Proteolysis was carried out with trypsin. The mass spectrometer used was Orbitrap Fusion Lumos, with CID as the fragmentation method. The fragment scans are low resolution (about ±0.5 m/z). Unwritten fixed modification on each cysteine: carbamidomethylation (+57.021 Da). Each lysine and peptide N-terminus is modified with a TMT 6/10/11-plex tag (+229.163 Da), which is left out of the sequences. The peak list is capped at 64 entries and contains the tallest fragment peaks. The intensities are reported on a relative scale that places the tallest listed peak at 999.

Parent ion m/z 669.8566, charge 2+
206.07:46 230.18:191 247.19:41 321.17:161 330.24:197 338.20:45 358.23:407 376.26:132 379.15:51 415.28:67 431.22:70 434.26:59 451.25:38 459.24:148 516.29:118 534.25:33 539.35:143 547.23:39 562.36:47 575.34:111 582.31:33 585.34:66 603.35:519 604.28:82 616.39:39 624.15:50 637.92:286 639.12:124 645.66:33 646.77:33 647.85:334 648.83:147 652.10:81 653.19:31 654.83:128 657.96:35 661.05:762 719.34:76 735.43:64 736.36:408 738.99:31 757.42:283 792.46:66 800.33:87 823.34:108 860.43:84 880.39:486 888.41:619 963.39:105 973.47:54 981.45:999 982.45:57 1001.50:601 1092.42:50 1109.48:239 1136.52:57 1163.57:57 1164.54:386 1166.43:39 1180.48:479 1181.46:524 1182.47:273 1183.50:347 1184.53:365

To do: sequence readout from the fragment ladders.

Precursor: m/z 669.8566; charge: 2+; neutral mass: 1337.699 Da.

y series, reading in from the C-terminus, initial value water plus a proton (19.018):
y2 338.20: +319.18 = possibly R + Y (order not shown)
y3 451.25: +113.05 = L/I
y4 582.31: +131.06 = M
y6 736.36: +154.05 = possibly G + P (order not shown)
y7 823.34: +86.98 = S
y8 880.39: +57.05 = G
y9 981.45: +101.06 = T
Delta (MH+ - last y): 357.26 = Q with the terminal +229.16

b series, read from the N-terminus, beginning at a proton (1.007):
b1 358.23: +357.22 = Q with the terminal +229.16
b2 459.24: +101.01 = T
b3 516.29: +57.05 = G
b4 603.35: +87.06 = S
b6 757.42: +154.07 = possibly G + P (order not shown)
b7 888.41: +130.99 = M
b8 1001.50: +113.09 = L/I
b9 1164.54: +163.04 = Y
Spacing between the final b ion and MH+ minus water: 156.16 = R

Putting the steps together: QTGS<154.07>MLYR. This is not a full sequence. I and L are not distinguished.

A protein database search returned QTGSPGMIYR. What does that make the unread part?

154.07 = PG (calculated 154.074)
The peptide's calculated mass is 1337.696 Da.

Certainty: almost certain, 99%
Ions assigned: 981.45 [y9]; 661.05 [parent-H2O++]; 888.41 [b7]; 1001.50 [b8]; 603.35 [b4]; 880.39 [y8]; 736.36 [y6]; 358.23 [b1]; 1164.54 [b9]; 757.42 [b6]; 330.24 [a1]; 321.17 [y2-NH3]; 459.24 [b2]; 516.29 [b3]; 575.34 [a4]; 823.34 [y7]; 963.39 [y9-H2O]; 860.43 [a7]; 604.28 [b4 isotope]; 719.34 [y6-NH3]; 431.22 [a2]; 585.34 [b4-H2O]; 434.26 [y3-NH3]; 982.45 [y9 isotope]; 1136.52 [a9]; 973.47 [a8]; 338.20 [y2]; 451.25 [y3]; 582.31 [y4]